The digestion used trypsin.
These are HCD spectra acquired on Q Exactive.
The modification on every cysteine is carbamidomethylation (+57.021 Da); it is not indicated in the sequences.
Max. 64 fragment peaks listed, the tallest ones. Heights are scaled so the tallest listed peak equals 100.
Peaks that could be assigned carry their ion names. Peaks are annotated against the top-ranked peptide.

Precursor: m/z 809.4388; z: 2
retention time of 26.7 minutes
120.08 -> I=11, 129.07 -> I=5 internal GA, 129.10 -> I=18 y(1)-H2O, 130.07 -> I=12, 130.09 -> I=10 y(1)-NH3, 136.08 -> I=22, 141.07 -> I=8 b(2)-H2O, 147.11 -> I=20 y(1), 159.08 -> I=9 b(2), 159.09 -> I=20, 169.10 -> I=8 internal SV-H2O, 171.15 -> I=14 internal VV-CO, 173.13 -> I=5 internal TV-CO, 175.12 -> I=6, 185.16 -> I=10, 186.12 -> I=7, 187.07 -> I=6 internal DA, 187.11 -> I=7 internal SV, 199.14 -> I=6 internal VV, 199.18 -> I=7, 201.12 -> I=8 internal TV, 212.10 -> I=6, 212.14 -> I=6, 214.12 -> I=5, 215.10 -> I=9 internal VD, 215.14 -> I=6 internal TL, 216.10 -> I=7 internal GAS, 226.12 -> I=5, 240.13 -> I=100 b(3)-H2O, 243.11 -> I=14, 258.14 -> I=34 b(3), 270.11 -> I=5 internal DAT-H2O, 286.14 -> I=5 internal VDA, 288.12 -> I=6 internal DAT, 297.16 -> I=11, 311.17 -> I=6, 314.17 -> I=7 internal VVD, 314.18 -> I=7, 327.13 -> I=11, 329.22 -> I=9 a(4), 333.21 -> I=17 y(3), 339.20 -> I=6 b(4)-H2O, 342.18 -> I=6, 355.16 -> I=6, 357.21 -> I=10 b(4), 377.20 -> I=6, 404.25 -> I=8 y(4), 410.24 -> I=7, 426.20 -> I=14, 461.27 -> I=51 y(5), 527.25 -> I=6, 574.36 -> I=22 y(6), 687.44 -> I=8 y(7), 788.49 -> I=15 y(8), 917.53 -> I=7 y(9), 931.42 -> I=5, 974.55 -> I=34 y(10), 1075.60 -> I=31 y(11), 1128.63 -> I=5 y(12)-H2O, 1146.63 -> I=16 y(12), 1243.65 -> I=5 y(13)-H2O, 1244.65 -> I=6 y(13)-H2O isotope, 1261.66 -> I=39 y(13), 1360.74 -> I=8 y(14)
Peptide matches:
* GTVVDATGETLIGASVK: 99%
Chemical formula: C69H120N18O26
Intensity explained: 73%
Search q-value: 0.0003
Measured neutral mass: 1616.863 Da
Order not fixed by the main ion series: G1-T2, S15-V16